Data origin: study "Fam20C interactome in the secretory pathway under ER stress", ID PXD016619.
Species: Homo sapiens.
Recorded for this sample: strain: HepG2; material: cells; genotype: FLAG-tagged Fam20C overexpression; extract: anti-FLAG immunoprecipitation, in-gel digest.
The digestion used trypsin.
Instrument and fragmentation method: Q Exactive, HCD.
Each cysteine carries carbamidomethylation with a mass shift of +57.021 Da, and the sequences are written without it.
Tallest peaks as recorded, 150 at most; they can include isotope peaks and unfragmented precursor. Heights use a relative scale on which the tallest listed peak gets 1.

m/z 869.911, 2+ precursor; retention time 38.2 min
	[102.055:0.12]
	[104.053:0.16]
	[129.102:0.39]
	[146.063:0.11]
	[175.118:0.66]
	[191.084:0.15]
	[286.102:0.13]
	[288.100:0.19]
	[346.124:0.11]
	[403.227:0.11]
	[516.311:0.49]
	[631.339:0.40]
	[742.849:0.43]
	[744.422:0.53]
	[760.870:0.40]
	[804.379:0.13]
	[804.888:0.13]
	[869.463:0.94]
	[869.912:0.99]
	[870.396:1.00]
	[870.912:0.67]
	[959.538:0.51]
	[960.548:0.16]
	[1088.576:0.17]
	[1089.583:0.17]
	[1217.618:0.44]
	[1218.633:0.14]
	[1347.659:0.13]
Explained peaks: 175.12 y1 +R, 403.23 y3 +LD, 516.31 y4 +L, 631.34 y5 +D, 744.42 y6 +I, 959.54 y8 +SK, 1088.58 y9 +E, 1217.62 y10 +E, 760.87 y13++ +SSE, 804.38 y14++ +S, 288.10 b3-H2O, 191.08 a2, 346.12 int(SEE), 102.06 imm. E, 104.05 imm. M, 960.55 y8 iso1, 1089.58 y9 iso1
Candidate peptides:
1. MSSSEEESKIDLLDR: 0.99
PTMs: none
Calculated monoisotopic mass: 1737.8091 Da
Intensity explained: 49%
Backbone bonds with an ion: 10 of 14
From protein: Tyrosine--tRNA ligase, cytoplasmic (YARS1, P54577)
Residues: 223-237
Organism: Homo sapiens